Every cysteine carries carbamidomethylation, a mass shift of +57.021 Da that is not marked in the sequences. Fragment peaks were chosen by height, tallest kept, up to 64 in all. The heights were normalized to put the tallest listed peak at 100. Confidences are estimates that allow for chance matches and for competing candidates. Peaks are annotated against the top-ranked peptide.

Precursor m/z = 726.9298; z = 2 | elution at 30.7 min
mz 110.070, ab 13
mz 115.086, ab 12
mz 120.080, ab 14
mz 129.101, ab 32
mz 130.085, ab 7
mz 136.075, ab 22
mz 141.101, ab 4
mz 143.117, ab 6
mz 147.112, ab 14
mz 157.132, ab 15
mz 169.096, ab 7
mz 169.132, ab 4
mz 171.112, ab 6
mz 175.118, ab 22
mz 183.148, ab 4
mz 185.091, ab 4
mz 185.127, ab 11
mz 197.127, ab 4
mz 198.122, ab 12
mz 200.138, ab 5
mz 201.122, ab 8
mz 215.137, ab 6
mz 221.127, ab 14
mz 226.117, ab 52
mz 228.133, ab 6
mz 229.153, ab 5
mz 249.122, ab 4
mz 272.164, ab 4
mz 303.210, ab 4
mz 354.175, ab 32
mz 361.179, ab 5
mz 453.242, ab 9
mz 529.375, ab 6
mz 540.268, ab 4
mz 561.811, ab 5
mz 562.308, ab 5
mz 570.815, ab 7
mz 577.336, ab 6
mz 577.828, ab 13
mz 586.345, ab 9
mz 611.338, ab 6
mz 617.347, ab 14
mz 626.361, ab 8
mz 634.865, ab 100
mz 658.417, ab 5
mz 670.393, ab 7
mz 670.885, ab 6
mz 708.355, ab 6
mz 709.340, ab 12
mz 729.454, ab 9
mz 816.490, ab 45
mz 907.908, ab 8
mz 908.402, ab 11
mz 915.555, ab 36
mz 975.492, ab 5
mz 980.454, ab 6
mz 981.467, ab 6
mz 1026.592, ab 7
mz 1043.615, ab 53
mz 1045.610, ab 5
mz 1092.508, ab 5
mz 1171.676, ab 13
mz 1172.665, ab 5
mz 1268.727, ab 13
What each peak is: y1 +K 147.112 | y2 +R 303.210 | y4 +IL 529.375 | y5 +E 658.417 | y6 +A 729.454 | y7 +S 816.490 | y8 +V 915.555 | y9 +Q 1043.615 | y10 +Q 1171.676 | y10^2 586.345 | y11 +P 1268.727 | y11^2 634.865 | y12^2 +A 670.393 | b2 +LA 185.127 | y1-18 129.101 | y1-17 130.085 | y9-17 1026.592 | y10-18^2 577.336 | y10-17^2 577.828 | y11-17^2 626.361 | a2 157.132 | int(AP-28) 141.101 | int(AP) 169.096 | int(PQ-28) 198.122 | int(QV-28) 200.138 | int(PQ) 226.117 | int(QV) 228.133 | int(PQQ) 354.175 | int(PQQV) 453.242
Putative peptide: LAPQQVSAEILRK - high
Modified residues: none; Intensity explained: 67%; Bond coverage: 11 of 12; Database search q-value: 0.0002; Observed mass: 1451.845 Da; Order taken from the database: none

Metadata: Sample conditions: organism: human gut metagenome; material: feces (ex vivo cultured gut microbiota). The enzyme used for digestion was trypsin. Setup: Orbitrap Exploris 480, HCD.